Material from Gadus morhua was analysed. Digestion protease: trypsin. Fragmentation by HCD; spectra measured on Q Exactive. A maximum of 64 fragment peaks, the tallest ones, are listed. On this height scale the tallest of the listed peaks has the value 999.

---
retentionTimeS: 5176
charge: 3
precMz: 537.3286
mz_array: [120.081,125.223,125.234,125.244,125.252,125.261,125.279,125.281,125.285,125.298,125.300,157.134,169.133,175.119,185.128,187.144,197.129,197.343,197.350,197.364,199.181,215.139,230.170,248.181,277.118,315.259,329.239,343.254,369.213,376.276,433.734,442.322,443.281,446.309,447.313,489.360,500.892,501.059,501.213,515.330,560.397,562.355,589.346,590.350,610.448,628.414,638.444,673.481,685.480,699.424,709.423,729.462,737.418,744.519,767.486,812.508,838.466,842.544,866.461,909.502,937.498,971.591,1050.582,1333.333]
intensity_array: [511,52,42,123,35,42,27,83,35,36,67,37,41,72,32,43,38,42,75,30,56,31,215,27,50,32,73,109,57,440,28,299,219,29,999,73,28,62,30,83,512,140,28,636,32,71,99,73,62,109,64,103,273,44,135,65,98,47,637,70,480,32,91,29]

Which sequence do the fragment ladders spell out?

Precursor m/z 537.3286, charge 3+, neutral mass 1608.964 Da.

y series, reading in from the C-terminus, initial value water plus a proton (19.018):
y1 376.276: +357.258 = K(+229.16)
y2 447.313: +71.037 = A
y3 560.397: +113.084 = L/I
y4 673.481: +113.084 = L/I
y5 744.519: +71.038 = A
From the final y ion to the whole peptide (MH+): 865.45 = a gap, left open

We read the b series from the N-terminus, starting from a proton (1.007):
b1 329.239: +328.232 = V with the terminal +229.16
b2 443.281: +114.042 = N
b3 590.350: +147.069 = F
b4 737.418: +147.068 = F
b5 866.461: +129.043 = E
b6 937.498: +71.037 = A
b7 1050.582: +113.084 = L/I
Interval from the last b ion to the full peptide (MH+ less H2O): 541.38 = a gap, left open

We match the spectrum to [TMT6plex]-VNFFEALIAK[TMT6plex], calculated mass 1608.965 Da. Note that the steps do not separate L from I.

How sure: near certain
Identified fragments:
ion	m/z
y1	376.276
y2	447.313
y3	560.397
y4	673.481
y5	744.519
b1	329.239
b2	443.281
b3	590.350
b4	737.418
b5	866.461
b6	937.498
b7	1050.582
a3	562.355
a4	709.423
a5	838.466
a6	909.502
internal-AL-CO	157.134
internal-AL	185.128
internal-FE	277.118
imm. F	120.081
intact tag	230.170
Likely co-fragmented peptide: [TMT6plex]-IVPVEITINLLR, charge 3, m/z 537.01; its peaks: y1 175.119, b2 442.322, y4 515.330, y5 628.414, b4 638.444, y6 729.462, b5 767.486, y7 842.544, y8 971.591